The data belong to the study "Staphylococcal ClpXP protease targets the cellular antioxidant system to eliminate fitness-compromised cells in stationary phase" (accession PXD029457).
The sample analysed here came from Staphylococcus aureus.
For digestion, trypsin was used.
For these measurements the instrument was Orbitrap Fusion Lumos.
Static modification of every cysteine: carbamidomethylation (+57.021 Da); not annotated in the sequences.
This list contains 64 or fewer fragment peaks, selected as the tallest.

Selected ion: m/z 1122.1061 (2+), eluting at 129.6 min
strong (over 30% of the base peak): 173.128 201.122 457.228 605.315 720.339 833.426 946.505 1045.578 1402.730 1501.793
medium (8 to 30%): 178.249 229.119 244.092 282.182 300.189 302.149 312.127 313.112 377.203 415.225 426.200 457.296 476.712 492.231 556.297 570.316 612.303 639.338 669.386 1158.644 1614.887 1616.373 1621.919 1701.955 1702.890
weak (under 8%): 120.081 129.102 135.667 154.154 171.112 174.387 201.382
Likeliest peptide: SLVNQSIVDELVIIDLDTEK (prob. 99%)
Mods: none | Calculated mass: 2242.1944 Da | Precursor mass error: +1.4 ppm | Matched intensity: 67% | Bond coverage: 13 of 19 | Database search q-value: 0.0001 | Protein's organism: Staphylococcus aureus | Precursor neutral mass: 2242.198 Da
Fragment matches: 129.102 = y1-H2O, 173.128 = a2, 201.122 = b2, 229.119 = internal ID, 282.182 = b3-H2O, 300.189 = b3, 377.203 = y3, 457.228 = internal IVDE, 492.231 = y4, 605.315 = y5, 612.303 = b6-NH3, 720.339 = y6, 833.426 = y7, 946.505 = y8, 1045.578 = y9, 1158.644 = y10, 1402.730 = y12, 1501.793 = y13, 1614.887 = y14